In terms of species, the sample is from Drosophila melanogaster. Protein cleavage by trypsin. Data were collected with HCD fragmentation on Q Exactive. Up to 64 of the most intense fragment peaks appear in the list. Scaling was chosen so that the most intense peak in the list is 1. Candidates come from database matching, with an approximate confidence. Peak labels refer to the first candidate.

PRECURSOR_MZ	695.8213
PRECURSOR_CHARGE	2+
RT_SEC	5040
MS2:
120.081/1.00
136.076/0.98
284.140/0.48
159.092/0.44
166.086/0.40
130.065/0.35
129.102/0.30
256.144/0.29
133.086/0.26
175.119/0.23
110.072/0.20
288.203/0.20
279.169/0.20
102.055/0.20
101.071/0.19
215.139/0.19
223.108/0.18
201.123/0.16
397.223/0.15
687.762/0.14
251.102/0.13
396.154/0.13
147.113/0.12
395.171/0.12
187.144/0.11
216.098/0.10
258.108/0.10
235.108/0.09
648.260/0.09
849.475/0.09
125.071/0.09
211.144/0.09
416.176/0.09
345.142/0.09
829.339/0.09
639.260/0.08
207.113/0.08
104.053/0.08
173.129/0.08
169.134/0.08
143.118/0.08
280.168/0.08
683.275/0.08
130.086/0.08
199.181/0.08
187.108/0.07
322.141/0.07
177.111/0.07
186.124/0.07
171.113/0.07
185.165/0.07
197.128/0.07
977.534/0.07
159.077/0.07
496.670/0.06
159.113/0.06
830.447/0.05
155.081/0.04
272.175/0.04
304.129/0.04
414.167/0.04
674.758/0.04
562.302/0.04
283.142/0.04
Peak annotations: y(1) +F (166.086) | y(2) +L (279.169) | y(4) +PW (562.302) | b(2) +YS (251.102) | b(3) +Y (414.167) | b(7) (829.339) | b(3)-H2O (396.154) | b(6)-NH3 (683.275) | a(2) (223.108) | int(SYA-H2O) (304.129) | int(SYA) (322.141) | int(SQE) (345.142) | int(PWL) (397.223) | int(ASQE) (416.176) | immonium Q (101.071) | immonium E (102.055) | immonium F (120.081) | immonium Y (136.076) | immonium W (159.092)
ID: YSYASQEPWLF (likely)
Measured neutral mass: 1389.628 Da